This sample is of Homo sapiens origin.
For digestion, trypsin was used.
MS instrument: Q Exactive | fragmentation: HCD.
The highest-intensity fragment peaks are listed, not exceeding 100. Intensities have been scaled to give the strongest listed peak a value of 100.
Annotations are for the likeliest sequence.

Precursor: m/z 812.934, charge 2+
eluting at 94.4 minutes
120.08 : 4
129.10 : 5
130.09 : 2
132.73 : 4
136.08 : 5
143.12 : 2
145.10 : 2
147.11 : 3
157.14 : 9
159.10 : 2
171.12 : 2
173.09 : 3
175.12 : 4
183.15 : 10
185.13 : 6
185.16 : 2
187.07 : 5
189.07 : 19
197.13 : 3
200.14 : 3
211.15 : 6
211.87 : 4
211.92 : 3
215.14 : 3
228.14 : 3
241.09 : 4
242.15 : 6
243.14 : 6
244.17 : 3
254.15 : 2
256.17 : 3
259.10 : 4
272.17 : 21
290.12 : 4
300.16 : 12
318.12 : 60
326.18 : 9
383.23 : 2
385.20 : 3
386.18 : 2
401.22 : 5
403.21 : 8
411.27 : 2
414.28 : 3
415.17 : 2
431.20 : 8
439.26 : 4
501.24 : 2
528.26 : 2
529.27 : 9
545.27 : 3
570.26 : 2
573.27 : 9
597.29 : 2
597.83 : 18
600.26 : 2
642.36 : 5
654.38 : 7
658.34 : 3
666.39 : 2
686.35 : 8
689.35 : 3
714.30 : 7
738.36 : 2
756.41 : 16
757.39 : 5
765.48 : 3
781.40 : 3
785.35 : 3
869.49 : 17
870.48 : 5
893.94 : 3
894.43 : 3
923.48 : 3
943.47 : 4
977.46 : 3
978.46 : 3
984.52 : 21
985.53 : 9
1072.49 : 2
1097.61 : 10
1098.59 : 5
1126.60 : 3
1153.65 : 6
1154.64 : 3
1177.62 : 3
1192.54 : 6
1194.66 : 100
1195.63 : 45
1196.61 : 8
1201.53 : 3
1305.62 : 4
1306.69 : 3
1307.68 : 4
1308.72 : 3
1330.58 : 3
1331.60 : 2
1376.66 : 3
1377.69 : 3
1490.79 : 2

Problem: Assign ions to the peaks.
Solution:
- 175.12: y1
- 272.17: y2
- 401.22: y3
- 529.27: y4
- 642.36: y5
- 756.41: y6
- 869.49: y7
- 984.52: y8
- 1097.61: y9
- 1194.66: y10
- 597.83: y10++
- 654.38: y11++
- 189.07: b2
- 318.12: b3
- 431.20: b4
- 528.26: b5
- 1177.62: y10-NH3
- 738.36: b7-H2O
- 290.12: a3
- 403.21: a4
- 183.15: internal LP-CO
- 187.07: internal GE
- 200.14: internal IN-CO
- 211.15: internal LP
- 215.14: internal EL-CO
- 228.14: internal IN
- 242.15: internal IQ
- 243.14: internal EL
- 300.16: internal GEL
- 326.18: internal PLD
- 439.26: internal LPLD
- 666.39: internal PLDINI

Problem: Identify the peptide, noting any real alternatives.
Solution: MGELPLDINIQEPR 0.99

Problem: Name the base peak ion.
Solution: For m/z 1194.66, the assignment is y10: the last 10 residues (PLDINIQEPR), charge 1+.

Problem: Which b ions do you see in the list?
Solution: b2, b3, b4 and b5.

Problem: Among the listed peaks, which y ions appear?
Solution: y1, y2, y3, y4, y5, y6, y7, y8, y9, y10 and y11.